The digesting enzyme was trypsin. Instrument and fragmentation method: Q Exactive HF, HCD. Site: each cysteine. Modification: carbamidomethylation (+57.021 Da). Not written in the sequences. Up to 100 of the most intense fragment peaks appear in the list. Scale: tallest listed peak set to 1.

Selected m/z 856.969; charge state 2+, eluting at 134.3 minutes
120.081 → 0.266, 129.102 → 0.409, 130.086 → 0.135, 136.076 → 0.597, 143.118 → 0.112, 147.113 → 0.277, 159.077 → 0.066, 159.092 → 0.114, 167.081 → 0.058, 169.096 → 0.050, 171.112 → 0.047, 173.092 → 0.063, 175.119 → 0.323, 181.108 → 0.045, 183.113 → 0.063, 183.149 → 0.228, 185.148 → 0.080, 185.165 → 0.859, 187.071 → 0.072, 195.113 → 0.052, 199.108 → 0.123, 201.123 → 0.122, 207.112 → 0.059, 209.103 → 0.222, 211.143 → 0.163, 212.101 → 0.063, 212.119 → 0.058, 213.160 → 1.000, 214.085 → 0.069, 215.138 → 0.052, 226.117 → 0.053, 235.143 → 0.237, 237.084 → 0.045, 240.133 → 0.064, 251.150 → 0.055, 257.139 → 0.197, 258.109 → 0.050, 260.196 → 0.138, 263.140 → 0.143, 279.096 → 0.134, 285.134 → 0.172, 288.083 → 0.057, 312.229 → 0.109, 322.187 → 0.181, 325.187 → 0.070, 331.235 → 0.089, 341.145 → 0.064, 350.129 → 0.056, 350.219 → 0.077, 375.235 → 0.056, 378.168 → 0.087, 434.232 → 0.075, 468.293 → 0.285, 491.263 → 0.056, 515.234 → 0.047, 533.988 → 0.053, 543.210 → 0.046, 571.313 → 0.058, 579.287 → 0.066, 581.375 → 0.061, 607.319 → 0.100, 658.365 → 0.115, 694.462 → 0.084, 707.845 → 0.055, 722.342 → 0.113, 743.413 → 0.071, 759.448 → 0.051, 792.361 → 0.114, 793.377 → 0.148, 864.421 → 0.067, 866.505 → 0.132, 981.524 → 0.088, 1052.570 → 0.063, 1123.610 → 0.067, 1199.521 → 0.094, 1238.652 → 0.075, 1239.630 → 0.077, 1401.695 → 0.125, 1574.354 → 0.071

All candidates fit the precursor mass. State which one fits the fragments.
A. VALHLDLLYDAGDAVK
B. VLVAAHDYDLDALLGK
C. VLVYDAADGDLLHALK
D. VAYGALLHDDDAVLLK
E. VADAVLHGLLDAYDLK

Option C. b and y ions that find a matching peak: 2 for A, 4 for B, 14 for C, 3 for D and 3 for E.

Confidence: almost certain
Annotated peaks:
129.10,y1-H2O
130.09,y1-NH3
136.08,imm. Y
147.11,y1
159.08,int. DA-CO
181.11,int. HA-CO
185.17,a2
187.07,int. DA
209.10,int. HA
213.16,b2
235.14,int. VY-CO
251.15,int. LH
258.11,int. DAA
260.20,y2
263.14,int. VY
279.10,int. YD
288.08,int. DGD
312.23,b3
322.19,int. LHA
331.24,y3
378.17,int. VYD
468.29,y4
581.38,y5
694.46,y6
866.51,y8
981.52,y9
1052.57,y10
1123.61,y11
1238.65,y12
1401.70,y13